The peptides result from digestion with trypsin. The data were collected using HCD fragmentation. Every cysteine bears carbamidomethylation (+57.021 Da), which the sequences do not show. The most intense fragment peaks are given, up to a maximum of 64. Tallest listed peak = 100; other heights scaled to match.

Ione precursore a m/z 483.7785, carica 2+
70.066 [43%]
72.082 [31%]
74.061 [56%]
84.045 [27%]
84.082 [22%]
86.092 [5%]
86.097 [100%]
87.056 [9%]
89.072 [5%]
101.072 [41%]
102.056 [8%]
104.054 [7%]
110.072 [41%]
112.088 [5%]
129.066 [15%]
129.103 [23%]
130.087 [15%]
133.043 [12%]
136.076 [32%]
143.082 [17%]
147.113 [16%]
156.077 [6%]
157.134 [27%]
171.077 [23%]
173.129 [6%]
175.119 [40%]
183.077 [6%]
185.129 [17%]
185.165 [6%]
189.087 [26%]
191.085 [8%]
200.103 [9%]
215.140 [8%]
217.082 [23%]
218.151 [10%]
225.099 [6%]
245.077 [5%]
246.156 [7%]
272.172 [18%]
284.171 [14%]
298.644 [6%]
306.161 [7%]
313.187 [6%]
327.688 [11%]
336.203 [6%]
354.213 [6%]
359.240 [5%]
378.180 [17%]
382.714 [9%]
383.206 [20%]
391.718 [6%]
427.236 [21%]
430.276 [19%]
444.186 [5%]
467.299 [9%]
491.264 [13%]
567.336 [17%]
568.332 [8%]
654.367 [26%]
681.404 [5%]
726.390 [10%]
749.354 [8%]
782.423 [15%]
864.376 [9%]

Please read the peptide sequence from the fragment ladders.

The precursor ion (m/z 483.7785, charge 2+) has a neutral mass of 965.542 Da.

We read the y series from the C-terminus, starting from water plus a proton (19.018):
y1 175.119: +156.101 = R
y2 246.156: +71.037 = A
y3 359.240: +113.084 = L/I
y4 430.276: +71.036 = A
y5 567.336: +137.060 = H
y6 654.367: +87.031 = S
y7 782.423: +128.056 = Q
From the last y ion to the whole peptide (MH+): 184.13 = perhaps A + L/I (order unknown)

Take a proton (1.007) as the start and read the b series from the N-terminus:
b2 185.129: +184.122 = perhaps A + L/I (order unknown)
b3 313.187: +128.058 = Q

The steps fix [184.122]QSHALAR, where a mass stands for residues that they leave open. I and L are not distinguished.

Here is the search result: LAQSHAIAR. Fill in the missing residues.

The gap of 184.122 is LA, calculated 184.121.
The whole peptide comes to 965.541 Da, against 965.542 measured.

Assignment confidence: 0.99
Peak annotations: 175.119 = y1 | 246.156 = y2 | 359.240 = y3 | 430.276 = y4 | 567.336 = y5 | 284.171 = y5++ | 654.367 = y6 | 327.688 = y6++ | 782.423 = y7 | 391.718 = y7++ | 427.236 = y8++ | 185.129 = b2 | 313.187 = b3 | 382.714 = y7-H2O++ | 383.206 = y7-NH3++ | 157.134 = a2 | 84.045 = Imm-Q-NH3 | 86.097 = Imm-L/I | 101.072 = Imm-Q | 110.072 = Imm-H | 112.088 = Imm-R-NH3